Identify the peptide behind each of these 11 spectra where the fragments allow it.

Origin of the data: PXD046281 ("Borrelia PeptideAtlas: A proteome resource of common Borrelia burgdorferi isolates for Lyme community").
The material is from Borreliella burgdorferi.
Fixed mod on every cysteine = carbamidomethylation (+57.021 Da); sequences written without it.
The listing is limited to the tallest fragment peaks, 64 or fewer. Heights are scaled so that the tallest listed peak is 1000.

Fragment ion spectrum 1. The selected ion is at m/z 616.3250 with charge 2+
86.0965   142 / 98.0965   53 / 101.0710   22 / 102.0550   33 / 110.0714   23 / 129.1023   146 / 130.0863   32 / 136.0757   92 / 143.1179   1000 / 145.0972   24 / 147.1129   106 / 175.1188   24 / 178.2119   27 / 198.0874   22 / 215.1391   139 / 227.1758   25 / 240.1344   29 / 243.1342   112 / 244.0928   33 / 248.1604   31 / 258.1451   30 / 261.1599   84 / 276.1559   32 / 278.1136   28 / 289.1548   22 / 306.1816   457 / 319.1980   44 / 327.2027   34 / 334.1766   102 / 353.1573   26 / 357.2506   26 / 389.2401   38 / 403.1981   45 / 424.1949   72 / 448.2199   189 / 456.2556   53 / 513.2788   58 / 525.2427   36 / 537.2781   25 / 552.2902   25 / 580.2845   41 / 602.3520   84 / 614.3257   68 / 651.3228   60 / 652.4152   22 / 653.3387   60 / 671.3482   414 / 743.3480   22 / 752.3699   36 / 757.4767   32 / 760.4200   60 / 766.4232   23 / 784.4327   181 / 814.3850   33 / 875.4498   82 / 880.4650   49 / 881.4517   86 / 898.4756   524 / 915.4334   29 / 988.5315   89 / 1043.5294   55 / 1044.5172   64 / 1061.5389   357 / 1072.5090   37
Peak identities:
* 143.12 = a1
* 898.48 = y8
* 306.18 = a2
* 671.35 = y6
* 1061.54 = y9
* 448.22 = b3
* 784.43 = y7
* 86.10 = imm L/I
* 215.14 = internal IT
* 334.18 = b2
* 136.08 = imm Y
* 881.45 = y8-NH3
* 261.16 = internal IF
* 1044.52 = y9-NH3
* 653.34 = y6-H2O
* 513.28 = b8^2
* 1043.53 = y9-H2O
* 880.47 = y8-H2O
* 278.11 = internal YN
* 766.42 = y7-H2O
Possible identities:
1. (+42.01)-KYNIFFGITS | probable, 90%
Share of listed intensity explained: 68%
Bonds covered: 5 of 9
Residues whose order the peaks leave open: F5-I8, T9-S10

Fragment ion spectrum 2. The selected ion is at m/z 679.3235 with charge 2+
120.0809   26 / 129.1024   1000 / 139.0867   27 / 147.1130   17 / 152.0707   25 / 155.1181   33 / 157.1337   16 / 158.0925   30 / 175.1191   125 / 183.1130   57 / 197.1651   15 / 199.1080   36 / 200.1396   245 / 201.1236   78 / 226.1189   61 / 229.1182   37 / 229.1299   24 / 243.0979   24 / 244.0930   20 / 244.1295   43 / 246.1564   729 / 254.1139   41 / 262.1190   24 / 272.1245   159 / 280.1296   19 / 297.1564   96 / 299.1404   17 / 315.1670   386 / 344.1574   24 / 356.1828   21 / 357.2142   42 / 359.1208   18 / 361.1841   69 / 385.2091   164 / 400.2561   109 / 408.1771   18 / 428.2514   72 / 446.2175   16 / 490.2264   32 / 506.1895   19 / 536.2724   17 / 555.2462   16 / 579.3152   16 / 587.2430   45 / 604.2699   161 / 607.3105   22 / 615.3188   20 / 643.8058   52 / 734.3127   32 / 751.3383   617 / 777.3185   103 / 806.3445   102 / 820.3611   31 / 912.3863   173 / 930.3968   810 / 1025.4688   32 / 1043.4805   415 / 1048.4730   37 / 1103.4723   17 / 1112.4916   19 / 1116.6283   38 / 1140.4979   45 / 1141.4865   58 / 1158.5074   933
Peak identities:
* 1158.51 = y9
* 930.40 = y7
* 1043.48 = y8
* 315.17 = b3
* 200.14 = b2
* 912.39 = y7-H2O
* 175.12 = y1
* 400.26 = a4
* 297.16 = b3-H2O
* 201.12 = internal DI-CO
* 428.25 = b4
* 1141.49 = y9-NH3
* 183.11 = b2-NH3
* 643.81 = y10^2
* 1140.50 = y9-H2O
* 244.13 = internal KD
* 357.21 = internal KDI
* 229.12 = internal DI
* 1025.47 = y8-H2O
* 158.09 = y1-NH3
* 446.22 = b8-NH3^2
Possible identities:
1. AKDILVS(+79.97)TM(+15.99)QR | favoured, 70%
2. AKDILVST(+79.97)M(+15.99)QR | outside chance, 20%
The peaks do not settle the modification site.

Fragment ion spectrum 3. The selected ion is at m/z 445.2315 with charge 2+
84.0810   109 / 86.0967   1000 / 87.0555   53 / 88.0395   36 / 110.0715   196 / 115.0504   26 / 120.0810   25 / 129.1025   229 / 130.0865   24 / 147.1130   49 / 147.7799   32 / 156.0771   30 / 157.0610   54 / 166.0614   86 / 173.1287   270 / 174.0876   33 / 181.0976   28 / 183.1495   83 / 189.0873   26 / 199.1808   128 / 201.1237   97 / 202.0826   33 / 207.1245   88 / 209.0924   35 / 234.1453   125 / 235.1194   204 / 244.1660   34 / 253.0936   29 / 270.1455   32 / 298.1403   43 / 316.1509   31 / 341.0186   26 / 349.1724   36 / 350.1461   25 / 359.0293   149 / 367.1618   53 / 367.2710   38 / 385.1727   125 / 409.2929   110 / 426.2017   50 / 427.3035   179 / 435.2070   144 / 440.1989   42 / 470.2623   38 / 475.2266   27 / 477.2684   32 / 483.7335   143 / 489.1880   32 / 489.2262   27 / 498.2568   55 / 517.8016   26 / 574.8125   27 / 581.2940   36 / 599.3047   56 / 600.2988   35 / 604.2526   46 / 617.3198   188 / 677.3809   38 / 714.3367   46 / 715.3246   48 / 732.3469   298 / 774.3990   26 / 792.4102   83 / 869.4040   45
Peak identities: none
Possible identities: unassigned

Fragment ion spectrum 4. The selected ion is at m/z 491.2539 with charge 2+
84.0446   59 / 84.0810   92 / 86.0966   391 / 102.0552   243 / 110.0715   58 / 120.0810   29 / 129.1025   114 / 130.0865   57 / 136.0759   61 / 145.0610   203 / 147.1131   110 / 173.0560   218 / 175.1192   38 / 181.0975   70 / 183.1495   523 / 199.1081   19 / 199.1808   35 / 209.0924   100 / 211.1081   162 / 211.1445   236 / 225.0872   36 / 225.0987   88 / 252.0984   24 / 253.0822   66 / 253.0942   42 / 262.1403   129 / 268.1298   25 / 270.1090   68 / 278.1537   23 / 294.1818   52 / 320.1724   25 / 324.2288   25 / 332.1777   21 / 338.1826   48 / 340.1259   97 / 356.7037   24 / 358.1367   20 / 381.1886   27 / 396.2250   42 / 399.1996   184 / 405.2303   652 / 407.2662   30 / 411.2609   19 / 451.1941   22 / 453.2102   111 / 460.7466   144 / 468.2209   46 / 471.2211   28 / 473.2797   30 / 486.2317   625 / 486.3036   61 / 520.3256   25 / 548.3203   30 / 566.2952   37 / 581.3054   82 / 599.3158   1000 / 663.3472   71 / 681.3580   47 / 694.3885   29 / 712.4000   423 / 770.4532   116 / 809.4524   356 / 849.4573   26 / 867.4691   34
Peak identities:
* 599.32 = y5
* 405.23 = y7^2
* 486.23 = y4
* 183.15 = internal PI-CO
* 712.40 = y6
* 86.10 = imm L/I
* 809.45 = y7
* 102.06 = imm E
* 211.14 = internal PI
* 399.20 = y3
* 262.14 = y2
* 129.10 = y1-H2O
* 453.21 = internal ISHD
* 147.11 = y1
* 340.13 = internal SHD
* 84.08 = imm K-NH3
* 225.10 = internal SH
* 581.31 = y5-H2O
* 663.35 = internal PIISHD
* 84.04 = imm E-H2O
* 110.07 = imm H
* 130.09 = y1-NH3
* 338.18 = internal ISH
* 468.22 = y4-H2O
* 253.09 = internal HD
* 396.23 = y7-H2O^2
* 548.32 = internal PIISH
* 694.39 = y6-H2O
* 381.19 = y3-H2O
* 320.17 = internal ISH-H2O
* 324.23 = internal PII
* 356.70 = y6^2
* 411.26 = internal PIIS
Possible identities:
1. (+42.01)-EPIISHDK via the M+1 peak | probable, 90%
Share of listed intensity explained: 76%
Bonds covered: 7 of 7
Residues whose order the peaks leave open: none

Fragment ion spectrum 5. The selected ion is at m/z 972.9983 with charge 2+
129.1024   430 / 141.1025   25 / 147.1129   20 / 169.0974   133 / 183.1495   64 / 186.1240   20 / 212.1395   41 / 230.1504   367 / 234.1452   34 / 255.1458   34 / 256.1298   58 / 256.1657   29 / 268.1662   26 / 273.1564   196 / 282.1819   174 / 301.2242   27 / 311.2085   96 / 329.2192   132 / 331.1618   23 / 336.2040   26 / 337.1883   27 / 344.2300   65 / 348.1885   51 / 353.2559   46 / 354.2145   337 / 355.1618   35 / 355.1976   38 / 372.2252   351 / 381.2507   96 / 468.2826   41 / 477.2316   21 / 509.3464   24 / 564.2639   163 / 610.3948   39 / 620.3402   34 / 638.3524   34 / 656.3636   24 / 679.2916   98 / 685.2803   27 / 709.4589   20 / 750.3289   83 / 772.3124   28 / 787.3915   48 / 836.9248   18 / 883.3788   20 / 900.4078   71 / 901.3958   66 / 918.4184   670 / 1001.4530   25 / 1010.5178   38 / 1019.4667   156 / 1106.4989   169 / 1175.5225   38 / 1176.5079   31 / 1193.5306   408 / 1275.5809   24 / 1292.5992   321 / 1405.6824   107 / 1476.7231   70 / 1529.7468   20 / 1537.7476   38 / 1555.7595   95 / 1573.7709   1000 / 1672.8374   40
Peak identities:
* 1573.77 = y16
* 918.42 = y9
* 129.10 = y1-H2O
* 1193.53 = y12
* 1292.60 = y13
* 282.18 = internal PAI
* 1106.50 = y11
* 564.26 = y5
* 1019.47 = y10
* 169.10 = internal PA
* 1405.68 = y14
* 679.29 = y6
* 381.25 = internal VPAI
* 1555.76 = y16-H2O
* 750.33 = y7
* 900.41 = y9-H2O
* 1476.72 = y15
* 901.40 = y9-NH3
* 348.19 = y3
* 787.39 = y16^2
* 468.28 = b4
* 1672.84 = y17
* 1175.52 = y12-H2O
* 355.16 = internal PAAD
* 234.15 = y2
* 1176.51 = y12-NH3
* 268.17 = internal VPA
* 1001.45 = y10-H2O
* 141.10 = internal PA-CO
* 1275.58 = y13-NH3
* 331.16 = y3-NH3
* 477.23 = y4
* 147.11 = y1
* 836.92 = y17^2
Possible identities:
1. (+42.01)-TKVPAIVSSTPAADSENSK via the M+1 peak | secure, 99%
Share of listed intensity explained: 68%
Bonds covered: 16 of 18
Residues whose order the peaks leave open: T1-K2, P11-A12

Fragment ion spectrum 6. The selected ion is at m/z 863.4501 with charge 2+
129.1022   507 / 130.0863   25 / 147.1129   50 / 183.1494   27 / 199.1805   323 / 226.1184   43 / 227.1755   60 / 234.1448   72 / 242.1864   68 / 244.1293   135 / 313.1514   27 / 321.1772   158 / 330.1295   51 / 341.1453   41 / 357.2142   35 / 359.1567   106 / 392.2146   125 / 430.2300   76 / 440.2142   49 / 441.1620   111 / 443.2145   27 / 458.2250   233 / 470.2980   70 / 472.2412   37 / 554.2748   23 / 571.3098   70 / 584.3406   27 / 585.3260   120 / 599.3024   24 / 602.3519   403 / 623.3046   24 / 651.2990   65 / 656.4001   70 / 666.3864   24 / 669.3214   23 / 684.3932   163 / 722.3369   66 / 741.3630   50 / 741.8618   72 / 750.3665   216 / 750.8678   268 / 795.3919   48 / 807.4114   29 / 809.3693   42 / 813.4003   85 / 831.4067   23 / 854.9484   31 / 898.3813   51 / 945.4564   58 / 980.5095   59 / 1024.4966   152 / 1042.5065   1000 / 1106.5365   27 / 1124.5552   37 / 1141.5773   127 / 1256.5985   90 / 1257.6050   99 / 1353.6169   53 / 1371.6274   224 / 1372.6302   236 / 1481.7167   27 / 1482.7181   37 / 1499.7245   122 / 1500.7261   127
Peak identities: none
Possible identities: no peptide assigned

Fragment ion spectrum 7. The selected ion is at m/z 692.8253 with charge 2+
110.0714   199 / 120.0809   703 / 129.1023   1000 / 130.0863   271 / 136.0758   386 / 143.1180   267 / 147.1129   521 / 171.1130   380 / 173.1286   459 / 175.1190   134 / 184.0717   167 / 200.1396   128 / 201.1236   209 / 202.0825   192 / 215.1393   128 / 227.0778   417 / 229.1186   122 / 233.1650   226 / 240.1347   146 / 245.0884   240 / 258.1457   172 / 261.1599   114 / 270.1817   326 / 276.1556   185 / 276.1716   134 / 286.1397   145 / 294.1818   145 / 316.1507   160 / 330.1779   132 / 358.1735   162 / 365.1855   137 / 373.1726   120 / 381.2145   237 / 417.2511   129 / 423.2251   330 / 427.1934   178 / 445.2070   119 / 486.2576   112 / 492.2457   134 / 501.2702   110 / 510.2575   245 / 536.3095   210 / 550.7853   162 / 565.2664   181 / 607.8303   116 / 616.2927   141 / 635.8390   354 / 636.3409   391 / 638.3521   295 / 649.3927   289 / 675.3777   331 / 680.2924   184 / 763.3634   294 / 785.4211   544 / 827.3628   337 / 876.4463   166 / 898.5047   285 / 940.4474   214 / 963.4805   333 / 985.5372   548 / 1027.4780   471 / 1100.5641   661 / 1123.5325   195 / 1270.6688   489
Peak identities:
* 129.10 = y1-H2O
* 120.08 = imm F
* 147.11 = y1
* 1027.48 = y9
* 827.36 = y7
* 963.48 = y9-CH4SO
* 763.36 = y7-CH4SO
* 130.09 = y1-NH3
* 940.45 = y8
* 201.12 = y2-NH3
* 1123.53 = y10-NH3
* 680.29 = y6
* 565.27 = y5
* 876.45 = y8-CH4SO
* 316.15 = internal N(+0.98)LS
* 616.29 = y6-CH4SO
* 365.19 = y3
* 200.14 = y2-H2O
* 501.27 = y5-CH4SO
Possible identities:
1. (+42.01)-SN(+0.98)LSLFDAEM(+15.99)AK | probable, 90%
Share of listed intensity explained: 34%
Bonds covered: 7 of 11
Residues whose order the peaks leave open: S1-L3, A8-E9, M10-A11

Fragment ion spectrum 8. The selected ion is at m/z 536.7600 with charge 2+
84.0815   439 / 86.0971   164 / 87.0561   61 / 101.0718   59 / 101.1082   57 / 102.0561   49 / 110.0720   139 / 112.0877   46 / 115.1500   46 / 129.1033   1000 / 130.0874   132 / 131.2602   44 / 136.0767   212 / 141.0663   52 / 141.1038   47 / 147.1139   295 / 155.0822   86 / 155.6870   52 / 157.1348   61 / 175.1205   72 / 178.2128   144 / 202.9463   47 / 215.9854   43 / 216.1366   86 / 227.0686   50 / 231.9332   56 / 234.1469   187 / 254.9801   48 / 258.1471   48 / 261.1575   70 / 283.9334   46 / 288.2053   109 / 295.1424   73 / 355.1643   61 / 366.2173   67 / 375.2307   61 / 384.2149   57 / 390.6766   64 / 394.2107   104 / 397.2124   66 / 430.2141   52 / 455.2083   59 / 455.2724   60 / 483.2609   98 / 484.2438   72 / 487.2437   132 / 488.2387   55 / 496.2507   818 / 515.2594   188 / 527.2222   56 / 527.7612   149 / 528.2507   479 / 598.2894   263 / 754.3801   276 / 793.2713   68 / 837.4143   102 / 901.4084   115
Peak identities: none
Possible identities: not identified

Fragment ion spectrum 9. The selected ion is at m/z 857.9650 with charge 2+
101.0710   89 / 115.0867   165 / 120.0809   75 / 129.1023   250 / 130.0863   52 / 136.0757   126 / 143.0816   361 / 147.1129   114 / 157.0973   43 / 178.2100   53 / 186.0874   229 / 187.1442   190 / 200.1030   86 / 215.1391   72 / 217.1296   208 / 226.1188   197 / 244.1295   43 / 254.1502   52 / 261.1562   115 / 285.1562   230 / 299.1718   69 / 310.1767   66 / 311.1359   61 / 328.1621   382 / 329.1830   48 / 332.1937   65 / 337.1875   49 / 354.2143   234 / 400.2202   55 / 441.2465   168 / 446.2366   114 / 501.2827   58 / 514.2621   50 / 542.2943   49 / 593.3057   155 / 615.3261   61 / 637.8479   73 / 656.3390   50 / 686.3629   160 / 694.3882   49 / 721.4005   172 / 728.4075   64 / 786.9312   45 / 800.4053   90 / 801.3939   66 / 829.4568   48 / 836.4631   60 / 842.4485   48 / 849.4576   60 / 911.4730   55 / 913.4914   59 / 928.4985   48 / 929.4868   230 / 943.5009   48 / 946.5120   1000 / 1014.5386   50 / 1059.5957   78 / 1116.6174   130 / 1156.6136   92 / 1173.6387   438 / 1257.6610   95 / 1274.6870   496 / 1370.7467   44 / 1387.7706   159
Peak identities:
* 946.51 = y8
* 1274.69 = y12
* 1173.64 = y11
* 129.10 = y1-H2O
* 354.21 = internal PQK
* 929.49 = y8-NH3
* 186.09 = internal NA
* 226.12 = internal PQ
* 187.14 = internal LT-CO
* 721.40 = y6
* 686.36 = internal PQKFNA
* 1387.77 = y13
* 593.31 = y5
* 1116.62 = y10
* 261.16 = y2
* 446.24 = y4
* 147.11 = y1
* 1257.66 = y12-NH3
* 1156.61 = y11-NH3
* 101.07 = imm Q
* 1059.60 = y9
* 120.08 = imm F
* 637.85 = y12^2
* 215.14 = internal LT
* 332.19 = y3
* 615.33 = internal PQKFN
* 849.46 = y7
* 501.28 = internal PQKF
* 130.09 = y1-NH3
* 694.39 = y13^2
* 329.18 = internal LTGG
* 1370.75 = y13-NH3
* 244.13 = y2-NH3
Possible identities:
1. (+42.01)-VGQ(+0.98)LTGGLPQKFNANK | probable, 90%
Share of listed intensity explained: 64%
Bonds covered: 13 of 15
Residues whose order the peaks leave open: V1-Q3

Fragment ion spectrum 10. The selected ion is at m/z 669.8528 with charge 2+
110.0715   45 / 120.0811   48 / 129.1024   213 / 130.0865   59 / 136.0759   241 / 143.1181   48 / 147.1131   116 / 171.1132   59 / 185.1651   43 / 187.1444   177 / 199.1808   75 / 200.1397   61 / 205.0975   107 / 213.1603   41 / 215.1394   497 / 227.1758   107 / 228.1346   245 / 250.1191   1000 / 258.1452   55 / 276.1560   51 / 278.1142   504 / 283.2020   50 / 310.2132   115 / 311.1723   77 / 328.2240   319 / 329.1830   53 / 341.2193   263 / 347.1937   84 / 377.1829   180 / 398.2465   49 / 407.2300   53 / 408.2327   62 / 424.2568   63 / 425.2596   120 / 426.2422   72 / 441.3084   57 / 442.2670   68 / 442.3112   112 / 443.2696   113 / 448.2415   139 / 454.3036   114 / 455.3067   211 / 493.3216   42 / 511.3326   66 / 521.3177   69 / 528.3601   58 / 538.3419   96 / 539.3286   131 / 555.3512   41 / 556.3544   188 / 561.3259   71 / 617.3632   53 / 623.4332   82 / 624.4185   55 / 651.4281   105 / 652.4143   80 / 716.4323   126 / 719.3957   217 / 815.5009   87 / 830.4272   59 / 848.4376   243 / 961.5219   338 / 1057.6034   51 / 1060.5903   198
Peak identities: none
Possible identities: no peptide assigned

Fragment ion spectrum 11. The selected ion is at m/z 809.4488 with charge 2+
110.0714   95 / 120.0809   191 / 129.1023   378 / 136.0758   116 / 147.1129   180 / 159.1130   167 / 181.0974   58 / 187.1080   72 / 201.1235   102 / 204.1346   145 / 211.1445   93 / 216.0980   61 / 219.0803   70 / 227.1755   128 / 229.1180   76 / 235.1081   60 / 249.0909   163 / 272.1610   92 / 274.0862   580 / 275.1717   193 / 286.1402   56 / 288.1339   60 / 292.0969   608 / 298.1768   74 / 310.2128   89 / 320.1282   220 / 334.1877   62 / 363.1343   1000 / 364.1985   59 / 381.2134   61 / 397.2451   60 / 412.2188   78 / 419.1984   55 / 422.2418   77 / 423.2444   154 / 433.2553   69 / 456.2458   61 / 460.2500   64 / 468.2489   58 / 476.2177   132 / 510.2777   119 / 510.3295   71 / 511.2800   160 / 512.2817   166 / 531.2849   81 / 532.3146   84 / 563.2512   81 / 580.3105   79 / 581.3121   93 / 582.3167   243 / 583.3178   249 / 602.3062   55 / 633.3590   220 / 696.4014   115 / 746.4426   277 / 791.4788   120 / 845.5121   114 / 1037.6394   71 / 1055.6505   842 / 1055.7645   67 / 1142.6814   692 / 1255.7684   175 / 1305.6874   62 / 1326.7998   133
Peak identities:
* 1055.65 = y10
* 1142.68 = y11
* 129.10 = y1-H2O
* 746.44 = y7
* 633.36 = y6
* 147.11 = y1
* 1255.77 = y12
* 204.13 = y2
* 1326.80 = y13
* 845.51 = y8
* 272.16 = internal ALS
* 310.21 = internal PLV
* 532.31 = y5
* 298.18 = internal LSP
* 187.11 = y2-NH3
* 1037.64 = y10-H2O
* 397.25 = internal SPLV
* 419.20 = internal M(+15.99)ALS
Possible identities:
1. (+42.01)-TM(+15.99)ALSPLVLTNTLGK via the M+1 peak | secure, 99%
Share of listed intensity explained: 36%
Bonds covered: 10 of 14
Residues whose order the peaks leave open: T1-M2, P6-L7, N11-L13